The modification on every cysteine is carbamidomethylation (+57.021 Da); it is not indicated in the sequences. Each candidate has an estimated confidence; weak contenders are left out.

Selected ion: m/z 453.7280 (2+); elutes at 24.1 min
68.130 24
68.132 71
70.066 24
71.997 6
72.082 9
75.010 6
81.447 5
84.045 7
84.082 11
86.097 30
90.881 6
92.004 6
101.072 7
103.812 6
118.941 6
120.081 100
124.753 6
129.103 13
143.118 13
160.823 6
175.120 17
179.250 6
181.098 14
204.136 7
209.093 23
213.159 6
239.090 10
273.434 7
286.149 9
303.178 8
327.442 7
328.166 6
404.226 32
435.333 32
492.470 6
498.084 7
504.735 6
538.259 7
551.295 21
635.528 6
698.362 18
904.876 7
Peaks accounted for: immonium F (120.081), y3 (404.226), immonium P (70.066), b2 (209.093), y4 (551.295), y5 (698.362), y1 (175.120), a2 (181.098), y2-NH3 (286.149), y2 (303.178), a1 (84.045), immonium Q (101.072), a3 (328.166)
Call: (pyro)-QPFFTQR - firm, 99%
Elemental formula: C43H59N11O11
Calculated monoisotopic mass: 905.4396 Da
Error: +2.1 ppm
Bond coverage: 5 of 6
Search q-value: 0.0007
Protein's organism: Homo sapiens

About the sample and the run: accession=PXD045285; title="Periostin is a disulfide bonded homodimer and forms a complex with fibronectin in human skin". Sample from Homo sapiens. Recorded for this sample: material: pulmonary fibroblasts; fraction: gel band 1; extract: silver-stained gel band, in-gel tryptic digest. Cleavage enzyme: trypsin. Run on Orbitrap Eclipse, fragmented with HCD.